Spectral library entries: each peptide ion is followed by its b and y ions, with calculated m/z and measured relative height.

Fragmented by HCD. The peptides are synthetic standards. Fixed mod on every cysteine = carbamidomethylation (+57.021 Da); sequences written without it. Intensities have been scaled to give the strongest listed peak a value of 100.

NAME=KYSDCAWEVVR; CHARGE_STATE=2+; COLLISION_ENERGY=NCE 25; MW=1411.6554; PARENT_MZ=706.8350
         idx          M/Z    INTENSITY          Ion
---------------------------------------------------
           1     175.1190           22           y1
           2     274.1874            9           y2
           3     292.1656           32           b2
           4     373.2558           16           y3
           5     379.1976            8           b3
           6     494.2245           48           b4
           7     502.2984           14           y4
           8     642.7875           14       y10^2+
           9     654.2552            6           b5
          10     688.3777           23           y5
          11     725.2923            9           b6
          12     759.4148           17           y6
          13     911.3716            6           b7
          14     919.4454           56           y7
          15    1034.4724           17           y8
          16    1040.4142            8           b8
          17    1121.5044          100           y9
          18    1139.4827            6           b9
          19    1238.5510            9          b10
          20    1284.5677           75          y10

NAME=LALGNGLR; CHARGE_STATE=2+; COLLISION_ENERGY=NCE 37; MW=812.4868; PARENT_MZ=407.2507
         idx          M/Z    INTENSITY          Ion
---------------------------------------------------
           1     175.1190           38           y1
           2     185.1284           43           b2
           3     288.2030            3           y2
           4     345.2245            9           y3
           5     459.2674           16           y4
           6     516.2889          100           y5
           7     629.3729           90           y6
           8     700.4100           56           y7

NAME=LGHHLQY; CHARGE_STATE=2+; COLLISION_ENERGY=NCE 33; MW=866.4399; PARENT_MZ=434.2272
         idx          M/Z    INTENSITY          Ion
---------------------------------------------------
           1     171.1128           11           b2
           2     182.0812           69           y1
           3     223.1190            4        b4^2+
           4     279.6610           16        b5^2+
           5     308.1717           44           b3
           6     310.1397            9           y2
           7     343.6903           22        b6^2+
           8     349.1745            2        y5^2+
           9     377.6852            4        y6^2+
          10     445.2306          100           b4
          11     558.3147           41           b5
          12     560.2827           15           y4
          13     686.3733           11           b6
          14     697.3416            5           y5
          15     754.3631           13           y6

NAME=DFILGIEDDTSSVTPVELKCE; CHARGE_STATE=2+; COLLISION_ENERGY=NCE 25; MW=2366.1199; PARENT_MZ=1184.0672
         idx          M/Z    INTENSITY          Ion
---------------------------------------------------
           1     263.1026           18           b2
           2     308.0911           15           y2
           3     376.1867           45           b3
           4     436.1860           26           y3
           5     489.2708           14           b4
           6     546.2922           34           b5
           7     549.2701           20           y4
           8     659.3763           26           b6
           9     675.3345            3       y12^2+
          10     678.3127           23           y5
          11     788.4189            8           b7
          12     874.4339          100           y7
          13     903.4458            5           b8
          14     911.4247            2       y16^2+
          15     939.9355            7       y17^2+
          16     975.4816           54           y8
          17     996.4775           23       y18^2+
          18    1018.4728            5           b9
          19    1053.0195            5       y19^2+
          20    1074.5499            7           y9
          21    1110.5406            3       b20^2+
          22    1119.5204            9          b10
          23    1126.5537            2       y20^2+
          24    1161.5820           11          y10
          25    1206.5525            5          b11
          26    1248.6140            8          y11
          27    1349.6617            5          y12
          28    1392.6530            3          b13
          29    1464.6886            2          y13
          30    1493.7006            5          b14
          31    1579.7156            2          y14

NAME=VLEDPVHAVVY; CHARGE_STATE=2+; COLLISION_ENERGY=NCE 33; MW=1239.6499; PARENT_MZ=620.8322
         idx          M/Z    INTENSITY          Ion
---------------------------------------------------
           1     182.0812           86           y1
           2     213.1598          100           b2
           3     281.1496           37           y2
           4     342.2024            7           b3
           5     392.7213            2        y7^2+
           6     395.7083            6        b7^2+
           7     431.2269           28        b8^2+
           8     457.2293            9           b4
           9     480.7611            7        b9^2+
          10     554.2820            4           b5
          11     588.3140           26           y5
          12     653.3505            6           b6
          13     784.4352           33           y7
          14     790.4094           12           b7
          15     861.4465           62           b8
          16     899.4622           11           y8
          17     960.5149           71           b9
          18    1028.5048           28           y9
          19    1059.5834           19          b10
          20    1141.5887            8          y10

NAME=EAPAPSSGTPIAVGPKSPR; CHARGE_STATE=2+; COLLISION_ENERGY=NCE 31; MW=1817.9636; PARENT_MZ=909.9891
         idx          M/Z    INTENSITY          Ion
---------------------------------------------------
           1     175.1190           11           y1
           2     201.0870            7           b2
           3     272.1717            4           y2
           4     298.1397           11           b3
           5     359.2037            4           y3
           6     369.1768            6           b4
           7     511.3113           10       y10^2+
           8     584.3515            4           y5
           9     590.3458            3       y12^2+
          10     633.8619            3       y13^2+
          11     641.3729           23           y6
          12     725.9042          100       y15^2+
          13     740.4413            7           y7
          14     761.4229            9       y16^2+
          15     798.3629            3           b9
          16     809.9492           75       y17^2+
          17     811.4785           12           y8
          18     845.4678           10       y18^2+
          19    1021.6153           63          y10
          20    1122.6630            6          y11
          21    1178.6052            3          b13
          22    1179.6844           18          y12
          23    1266.7164           10          y13
          24    1353.7485           10          y14
          25    1450.8013           51          y15
          26    1521.8384            6          y16

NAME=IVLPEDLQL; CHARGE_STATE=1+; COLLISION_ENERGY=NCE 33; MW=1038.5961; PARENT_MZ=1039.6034
         idx          M/Z    INTENSITY          Ion
---------------------------------------------------
           1     213.1598           30           b2
           2     260.1605           12           y2
           3     326.2438            7           b3
           4     667.3661           18           b6
           5     714.3668          100           y6
           6     827.4509           22           y7

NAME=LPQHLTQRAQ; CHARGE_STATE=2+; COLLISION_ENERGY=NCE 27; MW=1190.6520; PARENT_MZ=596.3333
         idx          M/Z    INTENSITY          Ion
---------------------------------------------------
           1     147.0764            4           y1
           2     211.1441            6           b2
           3     339.2027            5           b3
           4     374.2146            4           y3
           5     427.2356           16        y7^2+
           6     476.2616           12           b4
           7     487.7802            6        b8^2+
           8     491.2649           17        y8^2+
           9     502.2732            6           y4
          10     523.2987           12        b9^2+
          11     539.7913          100        y9^2+
          12     589.3456           11           b5
          13     603.3209           33           y5
          14     690.3933            2           b6
          15     716.4050           25           y6
          16     818.4519            2           b7
          17     853.4639           33           y7
          18     974.5530            1           b8
          19     981.5225           18           y8
          20    1045.5901            1           b9
          21    1078.5752            2           y9

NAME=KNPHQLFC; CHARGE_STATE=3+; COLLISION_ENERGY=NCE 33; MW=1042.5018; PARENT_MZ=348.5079
         idx          M/Z    INTENSITY          Ion
---------------------------------------------------
           1     179.0485           51           y1
           2     239.1321           12        b4^2+
           3     243.1452            4           b2
           4     303.1613          100        b5^2+
           5     326.1169            2           y2
           6     359.7034           16        b6^2+
           7     433.2376            2        b7^2+
           8     477.2568           31           b4
           9     605.3154           13           b5
          10     718.3995            4           b6

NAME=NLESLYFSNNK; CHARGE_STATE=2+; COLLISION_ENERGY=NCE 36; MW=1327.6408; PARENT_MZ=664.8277
         idx          M/Z    INTENSITY          Ion
---------------------------------------------------
           1     147.1128            7           y1
           2     228.1343          100           b2
           3     261.1557           36           y2
           4     357.1768           47           b3
           5     375.1987           39           y3
           6     444.2089           12           b4
           7     462.2307           87           y4
           8     609.2991           66           y5
           9     772.3624           51           y6
          10     885.4465           13           y7
          11     954.4567            2           b8
          12     972.4785           31           y8
          13    1101.5211           22           y9

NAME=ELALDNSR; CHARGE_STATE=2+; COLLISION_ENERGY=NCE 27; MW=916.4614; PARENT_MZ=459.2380
         idx          M/Z    INTENSITY          Ion
---------------------------------------------------
           1     175.1190            2           y1
           2     243.1339           19           b2
           3     262.1510            5           y2
           4     302.6561           13        y5^2+
           5     314.1711            7           b3
           6     338.1747            7        y6^2+
           7     376.1939           25           y3
           8     394.7167            2        y7^2+
           9     491.2209          100           y4
          10     604.3049           59           y5
          11     675.3420           95           y6
          12     788.4261            2           y7

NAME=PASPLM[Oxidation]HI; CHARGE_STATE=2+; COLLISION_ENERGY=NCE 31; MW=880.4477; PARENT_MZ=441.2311
         idx          M/Z    INTENSITY          Ion
---------------------------------------------------
           1     132.1019            5           y1
           2     169.0972          100           b2
           3     256.1292           42           b3
           4     269.1608           80           y2
           5     313.6702           14        y5^2+
           6     357.1862            5        y6^2+
           7     375.6838            8        b7^2+
           8     416.1962           31           y3
           9     466.2660            9           b5
          10     529.2803           10           y4
          11     613.3014            7           b6
          12     626.3331           54           y5
          13     713.3651           41           y6
          14     750.3604            4           b7
          15     784.4022           27           y7

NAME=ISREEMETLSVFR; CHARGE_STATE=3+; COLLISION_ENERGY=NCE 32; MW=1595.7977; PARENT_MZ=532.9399
         idx          M/Z    INTENSITY          Ion
---------------------------------------------------
           1     175.1190           11           y1
           2     201.1234            4           b2
           3     308.1585            2        b5^2+
           4     322.1874           15           y2
           5     373.6787            1        b6^2+
           6     421.2558           18           y3
           7     438.2000            1        b7^2+
           8     488.7238            3        b8^2+
           9     508.2878          100           y4
          10     615.3097           24           b5
          11     621.3719           33           y5
          12     698.8481            2       y11^2+
          13     722.4196           29           y6
          14     742.3641           15       y12^2+
          15     746.3502           21           b6
          16     851.4622            9           y7
          17     875.3928           27           b7
          18     976.4404           20           b8

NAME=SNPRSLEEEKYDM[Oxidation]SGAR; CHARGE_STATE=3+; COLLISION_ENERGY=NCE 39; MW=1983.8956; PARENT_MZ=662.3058
         idx          M/Z    INTENSITY          Ion
---------------------------------------------------
           1     175.1190           50           y1
           2     202.0822           43           b2
           3     246.1561            5           y2
           4     303.1775           33           y3
           5     390.2096           60           y4
           6     455.2361           26           b4
           7     472.2187           12        y8^2+
           8     537.2449           38           y5
           9     542.2681           17           b5
          10     652.2719           50           y6
          11     655.3522           21           b6
          12     667.3228           31       b11^2+
          13     722.3246            2       y12^2+
          14     724.8362           10       b12^2+
          15     784.3948           88           b7
          16     815.3352           64           y7
          17     913.4374          100           b8
          18     943.4302           12           y8
          19    1042.4800           98           b9
          20    1170.5750           24          b10